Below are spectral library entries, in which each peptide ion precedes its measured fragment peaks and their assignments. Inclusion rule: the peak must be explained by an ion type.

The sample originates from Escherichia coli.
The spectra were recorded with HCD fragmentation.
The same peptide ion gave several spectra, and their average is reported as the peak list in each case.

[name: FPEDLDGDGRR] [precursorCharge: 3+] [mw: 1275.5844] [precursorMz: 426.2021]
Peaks
120.08 <100> F immonium
377.18 <52> y10(3+)
516.74 <52> y9(2+)
194.62 <51> y3(2+)
280.65 <42> y5(2+)
565.26 <41> y10(2+)
452.22 <31> y8(2+)
394.70 <27> y7(2+)
175.12 <22> y1
199.11 <13> int(PE-CO)
507.73 <12> y9-H2O(2+)
342.13 <10> int(PED)
227.10 <9> int(PE)
217.13 <8> a2
570.24 <7> int(PEDLD)
388.24 <6> y3
338.16 <6> y6(2+)
542.28 <5> y5-H2O
102.06 <4> E immonium
543.27 <4> y5-NH3
556.26 <4> y10-H2O(2+)
658.29 <4> y6-NH3
112.09 <4> R-NH3 immonium
245.13 <3> b2
245.08 <3> int(ED)
371.22 <3> y3-NH3
560.29 <3> y5
158.09 <3> y1-NH3
455.22 <2> int(PEDL)
227.07 <2> int(ED-H2O)
657.31 <1> y6-H2O
Assignment confidence: very high, 99%

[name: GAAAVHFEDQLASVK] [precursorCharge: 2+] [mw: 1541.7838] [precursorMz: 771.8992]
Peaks
200.10 <100> b3
110.07 <73> H immonium
147.11 <67> y1
271.14 <64> b4
1026.46 <40> b10
129.10 <40> y1-H2O
130.09 <38> y1-NH3
333.21 <29> y3
507.27 <26> b6
129.07 <25> b2
898.41 <25> b9
243.15 <24> a4
246.18 <22> y2
1036.53 <22> y9
101.07 <22> a2
404.25 <20> y4
285.13 <20> int(HF)
120.08 <19> F immonium
529.20 <17> int(HFED)
1173.59 <17> y10
479.27 <16> a6
587.30 <15> y10(2+)
654.34 <14> b7
889.47 <13> y8
257.14 <13> int(HF-CO)
237.14 <12> int(VH)
244.09 <10> int(DQ)
370.21 <10> b5
342.21 <10> a5
783.38 <10> b8
1139.55 <9> b11
159.08 <9> int(AS)
520.20 <8> int(FEDQ)
171.11 <8> int(AV)
645.39 <8> y6
517.33 <7> y5
143.12 <7> int(AV-CO)
414.18 <7> int(HFE)
102.05 <7> E immonium
373.14 <7> int(EDQ)
1279.62 <7> b13-H2O
308.17 <7> int(AVH)
Assignment confidence: very high, 99%